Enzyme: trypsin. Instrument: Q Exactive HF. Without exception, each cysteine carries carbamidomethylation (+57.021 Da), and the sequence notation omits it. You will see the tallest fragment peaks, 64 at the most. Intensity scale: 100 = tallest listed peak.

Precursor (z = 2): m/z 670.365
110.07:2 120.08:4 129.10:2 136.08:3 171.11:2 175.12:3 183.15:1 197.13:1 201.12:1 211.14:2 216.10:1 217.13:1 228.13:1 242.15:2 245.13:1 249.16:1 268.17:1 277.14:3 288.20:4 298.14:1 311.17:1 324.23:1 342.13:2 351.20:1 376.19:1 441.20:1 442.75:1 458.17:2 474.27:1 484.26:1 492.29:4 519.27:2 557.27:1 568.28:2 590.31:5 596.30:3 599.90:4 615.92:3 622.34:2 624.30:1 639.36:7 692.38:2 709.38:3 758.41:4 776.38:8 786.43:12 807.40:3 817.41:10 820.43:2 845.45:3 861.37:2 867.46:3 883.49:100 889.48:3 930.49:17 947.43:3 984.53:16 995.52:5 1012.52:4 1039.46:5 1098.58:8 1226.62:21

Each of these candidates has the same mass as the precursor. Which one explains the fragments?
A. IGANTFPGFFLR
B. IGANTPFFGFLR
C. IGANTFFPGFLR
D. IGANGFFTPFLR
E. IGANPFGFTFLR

IGANTPFFGFLR (B).

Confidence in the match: high, 99%
Fragment matches: Imm-F 120.08; b2 171.11; y1 175.12; int(NT) 216.10; int(PF-CO) 217.13; b3 242.15; int(PF) 245.13; y2 288.20; y8-NH3++ 484.26; y4 492.29; y5-NH3 622.34; y5 639.36; int(PFFGFL) 709.38; y6 786.43; y7 883.49; y8 984.53; y9 1098.58; y11 1226.62